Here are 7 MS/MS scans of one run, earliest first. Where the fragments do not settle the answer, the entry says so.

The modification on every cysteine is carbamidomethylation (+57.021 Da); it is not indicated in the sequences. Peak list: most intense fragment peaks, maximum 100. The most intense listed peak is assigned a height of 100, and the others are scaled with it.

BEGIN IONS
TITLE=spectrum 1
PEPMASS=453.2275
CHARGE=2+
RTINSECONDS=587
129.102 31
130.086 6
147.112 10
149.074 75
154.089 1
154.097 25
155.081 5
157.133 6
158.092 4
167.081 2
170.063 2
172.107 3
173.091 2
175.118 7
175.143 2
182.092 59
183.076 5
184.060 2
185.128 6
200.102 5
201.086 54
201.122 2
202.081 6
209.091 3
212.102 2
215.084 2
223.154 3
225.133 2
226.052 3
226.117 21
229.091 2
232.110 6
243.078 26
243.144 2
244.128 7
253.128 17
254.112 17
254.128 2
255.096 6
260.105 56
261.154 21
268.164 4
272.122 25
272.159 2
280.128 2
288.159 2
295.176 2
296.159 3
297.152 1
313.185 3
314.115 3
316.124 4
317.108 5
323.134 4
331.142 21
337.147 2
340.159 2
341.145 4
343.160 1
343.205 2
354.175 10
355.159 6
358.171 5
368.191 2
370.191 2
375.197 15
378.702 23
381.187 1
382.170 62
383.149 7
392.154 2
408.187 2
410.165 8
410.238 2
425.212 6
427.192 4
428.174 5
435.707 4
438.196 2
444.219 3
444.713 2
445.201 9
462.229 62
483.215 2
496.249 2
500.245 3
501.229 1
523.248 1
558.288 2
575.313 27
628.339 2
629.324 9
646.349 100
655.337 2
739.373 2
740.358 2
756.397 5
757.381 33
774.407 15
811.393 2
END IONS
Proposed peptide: MQAISNNK
Match confidence: confident, 99%
Not ruled out: n/a
Modifications: none | Precursor mass error: -3.5 ppm | Matched intensity: 51% | Backbone bonds with an ion: 7 of 7
Peak annotations: 147.112 = y_1 | 261.154 = y_2 | 375.197 = y_3 | 462.229 = y_4 | 575.313 = y_5 | 288.159 = y_5++ | 646.349 = y_6 | 774.407 = y_7 | 260.105 = b_2 | 331.142 = b_3 | 129.102 = y_1-H2O | 130.086 = y_1-NH3 | 243.144 = y_2-H2O | 244.128 = y_2-NH3 | 358.171 = y_3-NH3 | 445.201 = y_4-NH3 | 558.288 = y_5-NH3 | 628.339 = y_6-H2O | 629.324 = y_6-NH3 | 756.397 = y_7-H2O | 757.381 = y_7-NH3 | 378.702 = y_7-H2O++ | 243.078 = b_2-NH3 | 314.115 = b_3-NH3 | 232.110 = a_2 | 444.219 = p-H2O++ | 444.713 = p-NH3++ | 157.133 = AI-CO internal | 172.107 = QA-CO internal | 185.128 = AI internal | 200.102 = QA internal | 201.122 = IS internal | 202.081 = SN internal | 229.091 = NN internal | 272.159 = AIS internal | 313.185 = QAI internal | 316.124 = SNN internal

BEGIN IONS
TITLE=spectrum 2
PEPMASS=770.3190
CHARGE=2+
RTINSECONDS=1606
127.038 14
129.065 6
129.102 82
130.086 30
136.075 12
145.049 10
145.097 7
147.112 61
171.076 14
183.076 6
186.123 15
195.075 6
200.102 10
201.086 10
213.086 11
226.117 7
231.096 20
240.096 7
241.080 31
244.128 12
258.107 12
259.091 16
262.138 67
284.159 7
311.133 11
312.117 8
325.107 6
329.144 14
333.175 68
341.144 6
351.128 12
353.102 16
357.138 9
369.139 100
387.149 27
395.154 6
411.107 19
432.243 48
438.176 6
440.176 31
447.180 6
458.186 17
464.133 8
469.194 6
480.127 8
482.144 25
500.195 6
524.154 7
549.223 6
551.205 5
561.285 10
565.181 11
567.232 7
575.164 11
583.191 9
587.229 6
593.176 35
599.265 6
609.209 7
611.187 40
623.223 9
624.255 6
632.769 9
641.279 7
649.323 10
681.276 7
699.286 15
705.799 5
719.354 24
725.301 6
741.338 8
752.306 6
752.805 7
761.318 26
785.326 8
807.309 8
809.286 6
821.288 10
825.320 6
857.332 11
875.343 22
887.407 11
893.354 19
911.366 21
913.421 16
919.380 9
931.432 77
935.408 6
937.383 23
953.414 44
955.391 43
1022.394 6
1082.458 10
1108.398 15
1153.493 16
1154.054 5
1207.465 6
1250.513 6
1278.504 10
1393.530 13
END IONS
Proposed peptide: EEQAEPDGTEVADK + a sodium ion in place of a proton (+21.982 Da) (site open)
Match confidence: fairly confident, 90%
Not ruled out: n/a
Peak annotations: 147.112 = y_1 | 262.138 = y_2 | 333.175 = y_3 | 432.243 = y_4 | 561.285 = y_5 | 719.354 = y_7 | 931.432 = y_9 | 1082.458 = y_10 | 1153.493 = y_11 | 641.279 = y_12++ | 705.799 = y_13++ | 259.091 = b_2 | 387.149 = b_3 | 458.186 = b_4 | 609.209 = b_5 | 821.288 = b_7 | 1108.398 = b_10 | 1207.465 = b_11 | 1278.504 = b_12 | 1393.530 = b_13 | 129.102 = y_1-H2O | 130.086 = y_1-NH3 | 244.128 = y_2-H2O | 913.421 = y_9-H2O | 632.769 = y_12-NH3++ | 241.080 = b_2-H2O | 369.139 = b_3-H2O | 440.176 = b_4-H2O | 231.096 = a_2 | 1250.513 = a_12 | 761.318 = p-H2O++ | 200.102 = QA internal | 213.086 = PD internal | 240.096 = EQ-H2O internal | 258.107 = EQ internal | 311.133 = EQA-H2O internal | 329.144 = EQA internal | 351.128 = QAE[Cation:Na] internal | 500.195 = PDGTE internal | 599.265 = PDGTEV internal

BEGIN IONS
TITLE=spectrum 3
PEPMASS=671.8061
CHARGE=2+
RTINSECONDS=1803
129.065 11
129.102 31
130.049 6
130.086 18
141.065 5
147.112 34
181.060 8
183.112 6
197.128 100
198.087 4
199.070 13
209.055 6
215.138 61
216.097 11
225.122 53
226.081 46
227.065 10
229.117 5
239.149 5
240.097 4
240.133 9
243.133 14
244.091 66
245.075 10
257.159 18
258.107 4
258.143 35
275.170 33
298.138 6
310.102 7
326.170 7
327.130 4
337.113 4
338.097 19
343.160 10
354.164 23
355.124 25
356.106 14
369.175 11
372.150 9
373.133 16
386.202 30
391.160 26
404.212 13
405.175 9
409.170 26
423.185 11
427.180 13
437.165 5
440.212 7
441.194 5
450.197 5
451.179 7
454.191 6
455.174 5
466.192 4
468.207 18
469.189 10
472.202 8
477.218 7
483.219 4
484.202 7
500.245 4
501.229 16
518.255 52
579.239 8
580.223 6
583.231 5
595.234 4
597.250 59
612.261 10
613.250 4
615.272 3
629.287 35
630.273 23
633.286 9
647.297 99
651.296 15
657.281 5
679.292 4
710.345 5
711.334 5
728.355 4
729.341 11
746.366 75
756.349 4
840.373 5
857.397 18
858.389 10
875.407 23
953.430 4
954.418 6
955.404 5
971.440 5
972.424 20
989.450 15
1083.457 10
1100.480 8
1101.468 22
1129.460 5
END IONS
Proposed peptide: ELE[Dehydrated]NEVENEQK
Match confidence: fairly confident, 85%
Not ruled out: n/a
Modifications: dehydration on E3 | Precursor mass error: -5.4 ppm | Matched intensity: 69% | Backbone bonds with an ion: 9 of 10
Peak annotations: 147.112 = y_1 | 275.170 = y_2 | 404.212 = y_3 | 518.255 = y_4 | 647.297 = y_5 | 746.366 = y_6 | 875.407 = y_7 | 989.450 = y_8 | 1100.480 = y_9 | 243.133 = b_2 | 354.164 = b_3 | 468.207 = b_4 | 597.250 = b_5 | 129.102 = y_1-H2O | 130.086 = y_1-NH3 | 257.159 = y_2-H2O | 258.143 = y_2-NH3 | 386.202 = y_3-H2O | 500.245 = y_4-H2O | 501.229 = y_4-NH3 | 629.287 = y_5-H2O | 630.273 = y_5-NH3 | 728.355 = y_6-H2O | 729.341 = y_6-NH3 | 857.397 = y_7-H2O | 858.389 = y_7-NH3 | 971.440 = y_8-H2O | 972.424 = y_8-NH3 | 1083.457 = y_9-NH3 | 225.122 = b_2-H2O | 450.197 = b_4-H2O | 451.179 = b_4-NH3 | 579.239 = b_5-H2O | 580.223 = b_5-NH3 | 679.292 = b_6-NH3 | 215.138 = a_2 | 326.170 = a_3 | 440.212 = a_4 | 198.087 = E[Dehydrated]N-CO internal | 216.097 = NE-CO internal | 226.081 = E[Dehydrated]N internal | 229.117 = EV internal | 240.097 = EQ-H2O internal | 244.091 = NE internal | 258.107 = EQ internal | 337.113 = E[Dehydrated]NE-H2O internal | 343.160 = NEV internal | 355.124 = E[Dehydrated]NE internal | 372.150 = NEQ internal | 373.133 = ENE internal | 454.191 = E[Dehydrated]NEV internal | 472.202 = NEVE internal

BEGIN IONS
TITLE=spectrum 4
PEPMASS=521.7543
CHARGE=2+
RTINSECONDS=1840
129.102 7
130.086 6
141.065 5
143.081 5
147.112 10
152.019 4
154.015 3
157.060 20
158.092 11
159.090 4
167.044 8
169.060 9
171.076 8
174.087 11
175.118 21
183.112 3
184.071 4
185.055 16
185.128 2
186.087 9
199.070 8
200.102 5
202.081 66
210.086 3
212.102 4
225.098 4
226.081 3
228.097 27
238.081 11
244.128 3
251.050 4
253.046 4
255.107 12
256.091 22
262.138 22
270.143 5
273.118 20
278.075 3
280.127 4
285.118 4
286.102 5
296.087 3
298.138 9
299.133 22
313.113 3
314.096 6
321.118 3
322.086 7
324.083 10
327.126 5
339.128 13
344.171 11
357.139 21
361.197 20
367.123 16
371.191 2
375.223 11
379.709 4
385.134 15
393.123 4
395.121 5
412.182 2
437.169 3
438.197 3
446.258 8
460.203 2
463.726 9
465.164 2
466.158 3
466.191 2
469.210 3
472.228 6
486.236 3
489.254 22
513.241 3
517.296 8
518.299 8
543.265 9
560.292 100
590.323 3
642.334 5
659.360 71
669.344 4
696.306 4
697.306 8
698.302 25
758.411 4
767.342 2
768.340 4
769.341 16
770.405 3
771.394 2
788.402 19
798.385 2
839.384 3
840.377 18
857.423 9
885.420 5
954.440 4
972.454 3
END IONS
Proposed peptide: ANS[Dehydrated]EVAQWR
Match confidence: leaning, 70%
Not ruled out: ANSE[Dehydrated]VAQWR [doubtful, 15%]
These differ only in where the modification sits.
Peak annotations (top candidate): 175.118 = y_1 | 361.197 = y_2 | 489.254 = y_3 | 560.292 = y_4 | 659.360 = y_5 | 788.402 = y_6 | 857.423 = y_7 | 486.236 = y_8++ | 186.087 = b_2 | 255.107 = b_3 | 344.171 = y_2-NH3 | 472.228 = y_3-NH3 | 543.265 = y_4-NH3 | 642.334 = y_5-NH3 | 954.440 = y_8-NH3 | 169.060 = b_2-NH3 | 238.081 = b_3-NH3 | 367.123 = b_4-NH3 | 466.191 = b_5-NH3 | 158.092 = a_2 | 513.241 = p-NH3++ | 280.127 = S[Dehydrated]EV-H2O internal | 298.138 = S[Dehydrated]EV internal | 313.113 = NS[Dehydrated]E internal | 412.182 = NS[Dehydrated]EV internal | 159.090 = imm W

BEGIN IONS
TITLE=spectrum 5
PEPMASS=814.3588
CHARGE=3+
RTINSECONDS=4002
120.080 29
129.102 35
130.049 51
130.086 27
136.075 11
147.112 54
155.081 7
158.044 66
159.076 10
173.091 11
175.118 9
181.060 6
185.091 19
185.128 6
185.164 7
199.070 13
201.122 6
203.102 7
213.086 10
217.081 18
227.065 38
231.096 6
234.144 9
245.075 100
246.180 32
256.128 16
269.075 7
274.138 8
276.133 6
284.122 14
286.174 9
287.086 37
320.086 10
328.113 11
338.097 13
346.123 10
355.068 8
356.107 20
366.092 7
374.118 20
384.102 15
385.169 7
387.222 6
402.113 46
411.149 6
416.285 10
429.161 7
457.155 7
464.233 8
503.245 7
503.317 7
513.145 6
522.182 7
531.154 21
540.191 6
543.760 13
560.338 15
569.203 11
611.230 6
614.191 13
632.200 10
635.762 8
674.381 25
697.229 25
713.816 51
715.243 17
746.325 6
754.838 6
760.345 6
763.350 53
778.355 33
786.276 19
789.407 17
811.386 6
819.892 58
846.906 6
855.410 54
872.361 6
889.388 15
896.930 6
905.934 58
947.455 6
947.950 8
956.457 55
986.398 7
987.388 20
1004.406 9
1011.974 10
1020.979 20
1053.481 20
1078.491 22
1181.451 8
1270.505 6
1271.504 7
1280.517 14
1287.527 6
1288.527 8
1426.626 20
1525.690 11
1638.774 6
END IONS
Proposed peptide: QMYSHIEDPGEVFQGQETESK picked at isotope +2
Match confidence: confident, 98%
Not ruled out: n/a
Modifications: none | Matched intensity: 19% | Backbone bonds with an ion: 9 of 20
Peak annotations: 147.112 = y_1 | 234.144 = y_2 | 464.233 = y_4 | 778.355 = y_7 | 1053.481 = y_9 | 760.345 = b_6 | 889.388 = b_7 | 1004.406 = b_8 | 1287.527 = b_11 | 129.102 = y_1-H2O | 130.086 = y_1-NH3 | 173.091 = y_3-H2O++ | 872.361 = b_7-NH3 | 986.398 = b_8-H2O | 987.388 = b_8-NH3 | 1270.505 = b_11-NH3 | 120.080 = imm F | 136.075 = imm Y | 1271.504 = b_11-NH3 iso1 | 1288.527 = b_11 iso1

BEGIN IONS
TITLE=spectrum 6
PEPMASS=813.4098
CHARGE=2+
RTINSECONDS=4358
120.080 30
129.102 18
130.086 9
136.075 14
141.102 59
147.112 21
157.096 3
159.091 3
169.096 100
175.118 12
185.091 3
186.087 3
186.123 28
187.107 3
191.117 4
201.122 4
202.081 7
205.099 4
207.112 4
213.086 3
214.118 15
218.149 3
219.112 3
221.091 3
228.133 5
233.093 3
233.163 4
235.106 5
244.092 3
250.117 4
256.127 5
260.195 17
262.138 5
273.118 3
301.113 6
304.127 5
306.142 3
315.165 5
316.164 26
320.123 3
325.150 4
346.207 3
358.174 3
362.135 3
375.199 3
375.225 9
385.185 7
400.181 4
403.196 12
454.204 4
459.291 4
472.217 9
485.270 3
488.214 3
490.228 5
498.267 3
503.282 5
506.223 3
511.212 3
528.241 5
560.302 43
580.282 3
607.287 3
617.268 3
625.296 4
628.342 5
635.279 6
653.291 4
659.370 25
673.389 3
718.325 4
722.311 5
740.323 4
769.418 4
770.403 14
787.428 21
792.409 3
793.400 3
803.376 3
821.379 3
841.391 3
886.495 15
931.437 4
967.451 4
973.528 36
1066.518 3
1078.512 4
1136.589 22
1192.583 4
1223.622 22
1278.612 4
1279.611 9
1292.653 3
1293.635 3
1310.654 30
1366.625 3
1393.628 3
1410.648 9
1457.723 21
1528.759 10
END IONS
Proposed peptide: PAFSSYSVQVGQDLK
Match confidence: confident, 99%
Not ruled out: n/a
Modifications: none | Precursor mass error: -2.9 ppm | Matched intensity: 76% | Backbone bonds with an ion: 14 of 14
Peak annotations: 147.112 = y_1 | 260.195 = y_2 | 375.225 = y_3 | 503.282 = y_4 | 560.302 = y_5 | 659.370 = y_6 | 787.428 = y_7 | 886.495 = y_8 | 973.528 = y_9 | 1136.589 = y_10 | 1223.622 = y_11 | 1310.654 = y_12 | 1457.723 = y_13 | 1528.759 = y_14 | 169.096 = b_2 | 316.164 = b_3 | 403.196 = b_4 | 490.228 = b_5 | 653.291 = b_6 | 740.323 = b_7 | 967.451 = b_9 | 1066.518 = b_10 | 1366.625 = b_13 | 129.102 = y_1-H2O | 130.086 = y_1-NH3 | 485.270 = y_4-H2O | 769.418 = y_7-H2O | 770.403 = y_7-NH3 | 1292.653 = y_12-H2O | 1293.635 = y_12-NH3 | 385.185 = b_4-H2O | 472.217 = b_5-H2O | 635.279 = b_6-H2O | 722.311 = b_7-H2O | 821.379 = b_8-H2O | 141.102 = a_2 | 375.199 = a_4 | 625.296 = a_6 | 157.096 = VG internal | 186.087 = GQ internal | 187.107 = SV internal | 191.117 = AF-CO internal | 207.112 = FS-CO internal | 219.112 = AF internal | 228.133 = VQ internal | 235.106 = FS internal | 244.092 = QD internal | 301.113 = GQD internal | 306.142 = AFS internal | 315.165 = SVQ internal | 400.181 = VGQD internal | 120.080 = imm F | 136.075 = imm Y

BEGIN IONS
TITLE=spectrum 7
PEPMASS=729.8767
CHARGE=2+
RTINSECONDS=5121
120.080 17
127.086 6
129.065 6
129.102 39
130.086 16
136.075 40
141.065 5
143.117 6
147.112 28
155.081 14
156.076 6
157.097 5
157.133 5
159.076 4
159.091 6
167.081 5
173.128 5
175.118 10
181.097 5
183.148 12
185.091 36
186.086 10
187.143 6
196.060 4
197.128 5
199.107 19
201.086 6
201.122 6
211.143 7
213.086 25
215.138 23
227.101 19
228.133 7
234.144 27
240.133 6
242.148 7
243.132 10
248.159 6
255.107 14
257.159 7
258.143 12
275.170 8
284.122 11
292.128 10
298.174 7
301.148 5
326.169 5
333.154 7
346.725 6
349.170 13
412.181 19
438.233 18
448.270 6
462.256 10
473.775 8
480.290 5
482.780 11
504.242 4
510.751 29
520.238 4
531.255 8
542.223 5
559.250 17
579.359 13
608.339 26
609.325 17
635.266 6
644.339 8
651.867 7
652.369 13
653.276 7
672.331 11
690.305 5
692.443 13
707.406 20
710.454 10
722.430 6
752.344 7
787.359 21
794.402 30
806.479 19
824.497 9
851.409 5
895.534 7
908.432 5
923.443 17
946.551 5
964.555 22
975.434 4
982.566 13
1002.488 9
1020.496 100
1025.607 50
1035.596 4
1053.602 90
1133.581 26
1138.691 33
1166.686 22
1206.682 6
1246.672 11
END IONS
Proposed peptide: DPLN[Ammonia-loss]ETVVGLYQK
Match confidence: leaning, 70%
Not ruled out: n/a
Peak annotations: 147.112 = y_1 | 275.170 = y_2 | 438.233 = y_3 | 608.339 = y_5 | 707.406 = y_6 | 806.479 = y_7 | 1133.581 = y_10 | 1246.672 = y_11 | 213.086 = b_2 | 326.169 = b_3 | 653.276 = b_6 | 752.344 = b_7 | 851.409 = b_8 | 908.432 = b_9 | 129.102 = y_1-H2O | 130.086 = y_1-NH3 | 257.159 = y_2-H2O | 258.143 = y_2-NH3 | 635.266 = b_6-H2O | 185.091 = a_2 | 298.174 = a_3 | 136.075 = imm Y

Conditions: The sample analysed here came from Mus musculus. Recorded for this sample: strain: C57BL/6J; material: quadriceps muscle; extract: multiplexed kinase inhibitor bead enrichment. Enzyme used for proteolysis: trypsin. Fragmentation was carried out by HCD, with Q Exactive HF as the instrument.